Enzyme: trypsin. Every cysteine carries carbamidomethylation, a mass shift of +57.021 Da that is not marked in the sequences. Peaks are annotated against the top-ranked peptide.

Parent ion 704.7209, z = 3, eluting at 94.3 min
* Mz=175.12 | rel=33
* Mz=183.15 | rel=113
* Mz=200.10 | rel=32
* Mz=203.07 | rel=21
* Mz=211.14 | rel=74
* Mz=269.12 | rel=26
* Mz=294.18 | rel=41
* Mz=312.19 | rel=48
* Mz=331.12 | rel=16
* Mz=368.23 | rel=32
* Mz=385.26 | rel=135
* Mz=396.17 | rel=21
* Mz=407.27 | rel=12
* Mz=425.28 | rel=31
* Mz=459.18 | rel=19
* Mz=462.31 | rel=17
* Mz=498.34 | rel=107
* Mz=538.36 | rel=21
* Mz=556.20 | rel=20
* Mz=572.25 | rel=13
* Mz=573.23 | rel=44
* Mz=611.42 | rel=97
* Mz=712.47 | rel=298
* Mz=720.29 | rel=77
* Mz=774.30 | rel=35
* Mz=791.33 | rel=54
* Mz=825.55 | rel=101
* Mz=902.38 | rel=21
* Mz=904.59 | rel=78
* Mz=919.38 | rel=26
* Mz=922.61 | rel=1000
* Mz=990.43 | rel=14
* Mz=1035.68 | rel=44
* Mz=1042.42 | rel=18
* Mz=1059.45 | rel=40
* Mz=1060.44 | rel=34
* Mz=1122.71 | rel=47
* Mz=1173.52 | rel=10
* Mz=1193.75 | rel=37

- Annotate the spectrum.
  y1 +R 175.12
y3 +PI 385.26
y4 +I 498.34
y5 +L 611.42
y6 +T 712.47
y7 +L 825.55
y8 +P 922.61
y9 +L 1035.68
y11 +AS 1193.75
b2 +SD 203.07
b3 +Q 331.12
b4 +Q 459.18
b5 +N 573.23
b6 +F 720.29
b7 +A 791.33
b8 +Q 919.38
b9 +A 990.43
y3-NH3 368.23
y8-H2O 904.59
b5-NH3 556.20
b7-NH3 774.30
b8-NH3 902.38
b10-H2O 1059.45
b10-NH3 1060.44
b11-NH3 1173.52
LP-CO internal 183.15
AQ internal 200.10
LP internal 211.14
PLT-H2O internal 294.18
PLT internal 312.19
LPLT internal 425.28
PLTLI internal 538.36

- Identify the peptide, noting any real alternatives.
  SDQQNFAQASLPLTLIPIR (confidence 0.99)

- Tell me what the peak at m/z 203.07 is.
  What appears at m/z 203.07 is b2, namely the first 2 residues (SD), charge 1+.

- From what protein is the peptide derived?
  Uncharacterized protein (SMACR_03066, A0A8S8ZR26), residues 121 to 139.

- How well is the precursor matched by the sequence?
  The error is +1.6 ppm relative to the theoretical m/z of 704.7198.

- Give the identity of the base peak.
  m/z 922.61 is assigned as y8, that is, the last 8 residues (PLTLIPIR), charge 1+.